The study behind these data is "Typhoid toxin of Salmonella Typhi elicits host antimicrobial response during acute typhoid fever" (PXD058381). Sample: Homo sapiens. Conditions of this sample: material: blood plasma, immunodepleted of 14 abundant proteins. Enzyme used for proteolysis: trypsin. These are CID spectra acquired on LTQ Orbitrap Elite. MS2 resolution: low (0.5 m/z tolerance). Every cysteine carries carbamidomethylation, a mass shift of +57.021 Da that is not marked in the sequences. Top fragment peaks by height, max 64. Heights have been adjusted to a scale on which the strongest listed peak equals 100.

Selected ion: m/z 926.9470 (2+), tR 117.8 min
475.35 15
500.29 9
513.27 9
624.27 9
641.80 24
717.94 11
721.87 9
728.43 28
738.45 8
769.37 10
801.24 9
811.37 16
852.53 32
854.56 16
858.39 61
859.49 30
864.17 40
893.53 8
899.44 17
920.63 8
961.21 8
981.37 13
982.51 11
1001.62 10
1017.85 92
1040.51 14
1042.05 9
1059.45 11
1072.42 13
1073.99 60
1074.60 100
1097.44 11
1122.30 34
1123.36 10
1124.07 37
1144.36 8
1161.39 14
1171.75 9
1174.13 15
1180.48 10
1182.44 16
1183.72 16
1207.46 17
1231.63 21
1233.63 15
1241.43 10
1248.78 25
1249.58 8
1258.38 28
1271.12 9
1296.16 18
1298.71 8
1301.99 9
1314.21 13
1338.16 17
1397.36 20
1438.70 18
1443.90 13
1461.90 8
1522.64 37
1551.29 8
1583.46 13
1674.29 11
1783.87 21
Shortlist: none found
Precursor neutral mass: 1851.879 Da